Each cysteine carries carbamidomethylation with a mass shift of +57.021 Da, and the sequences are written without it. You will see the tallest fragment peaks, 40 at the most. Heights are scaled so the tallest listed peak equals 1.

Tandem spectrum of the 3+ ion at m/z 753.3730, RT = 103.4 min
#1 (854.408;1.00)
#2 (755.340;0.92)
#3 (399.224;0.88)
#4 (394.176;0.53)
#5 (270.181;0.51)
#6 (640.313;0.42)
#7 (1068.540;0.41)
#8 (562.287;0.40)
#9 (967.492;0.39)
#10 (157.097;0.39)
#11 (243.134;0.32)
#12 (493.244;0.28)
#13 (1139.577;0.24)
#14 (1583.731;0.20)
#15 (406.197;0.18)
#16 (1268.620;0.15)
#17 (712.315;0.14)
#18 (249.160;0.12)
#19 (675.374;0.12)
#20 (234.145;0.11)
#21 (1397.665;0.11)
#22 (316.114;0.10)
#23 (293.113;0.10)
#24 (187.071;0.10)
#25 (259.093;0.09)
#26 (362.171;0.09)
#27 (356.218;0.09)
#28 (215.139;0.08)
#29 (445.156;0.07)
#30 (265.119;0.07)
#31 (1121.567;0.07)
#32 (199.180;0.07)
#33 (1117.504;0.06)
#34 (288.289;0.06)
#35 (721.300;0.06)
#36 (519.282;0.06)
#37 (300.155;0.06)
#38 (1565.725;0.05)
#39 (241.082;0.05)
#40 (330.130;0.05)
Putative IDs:
* [Carbamyl]-IIEYIGEEEATLVDFVCSK (prob. 0.99)
Modifications: carbamylation on the N-terminus
Formula: C100H156N22O35S
Theoretical neutral mass: 2257.0824 Da
Mass error: +6.5 ppm
Intensity explained: 93%
Taxon: Homo sapiens
Precursor neutral mass: 2257.097 Da
Peak annotations: {"854.408": "y7", "755.340": "y6", "399.224": "b3", "394.176": "y3", "270.181": "b2", "640.313": "y5", "1068.540": "y9", "562.287": "b4", "967.492": "y8", "157.097": "b1", "243.134": "int(IE)", "493.244": "y4", "1139.577": "y10", "1583.731": "y14", "406.197": "int(IEY)", "1268.620": "y11", "675.374": "b5", "234.145": "y2", "1397.665": "y12", "316.114": "int(GEE)", "293.113": "int(EY)", "187.071": "int(GE)", "259.093": "int(EE)", "362.171": "int(VDF)", "215.139": "int(TL)", "445.156": "int(GEEE)", "265.119": "int(EY-CO)", "1121.567": "y10-H2O", "519.282": "int(IEYI)", "300.155": "int(IGE)", "1565.725": "y14-H2O", "241.082": "int(EE-H2O)", "330.130": "int(EEA)"}

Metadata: Sample origin: Homo sapiens. Recorded for this sample: strain: U2OS; treatment: hydroxyurea; time: 2 h; extract: His10-SUMO-2 conjugate purification (denaturing). Cleavage enzyme: trypsin. Method used for fragmentation: HCD.